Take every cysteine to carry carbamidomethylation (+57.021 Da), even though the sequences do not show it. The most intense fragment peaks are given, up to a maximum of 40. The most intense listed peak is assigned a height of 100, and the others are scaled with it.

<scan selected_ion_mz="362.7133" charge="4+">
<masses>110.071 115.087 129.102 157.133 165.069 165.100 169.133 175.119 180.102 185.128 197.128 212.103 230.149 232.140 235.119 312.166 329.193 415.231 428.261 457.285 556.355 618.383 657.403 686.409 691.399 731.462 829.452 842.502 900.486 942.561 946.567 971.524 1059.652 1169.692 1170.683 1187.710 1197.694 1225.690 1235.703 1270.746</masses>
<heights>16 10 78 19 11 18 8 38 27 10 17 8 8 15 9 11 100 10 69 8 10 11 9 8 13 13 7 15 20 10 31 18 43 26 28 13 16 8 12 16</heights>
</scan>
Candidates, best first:
1. LM(ox)QLVRPHKPGR - 99%
Modifications: oxidation on M2; Chemical formula: C63H110N22O15S; Theoretical neutral mass: 1446.8242 Da; Precursor mass error: -0.1 ppm; Intensity explained: 46%; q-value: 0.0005; Order taken from the database: L1-M2, V5-R6, P7-H8
Peak labels: 110.071 is Imm-H, 165.100 is y3^2, 175.119 is y1, 197.128 is b2-CH4SO, 232.140 is y2, 235.119 is int PH, 312.166 is y3-NH3, 329.193 is y3, 457.285 is y4, 691.399 is y6, 946.567 is y8, 1059.652 is y9, 1170.683 is y10-NH3, 1187.710 is y10, 1270.746 is y11-CH4SO

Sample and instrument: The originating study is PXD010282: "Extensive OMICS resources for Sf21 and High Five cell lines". The study covers Spodoptera frugiperda and Trichoplusia ni. Conditions of this sample: strain: Sf21; material: cells; extract: tryptic peptides, high pH reversed-phase prefractionated; method: MaxQuant Andromeda peak list, HCD FTMS. Proteolytic enzyme: trypsin. Processing: isotope clusters collapsed and converted to charge 1; other peaks left as measured.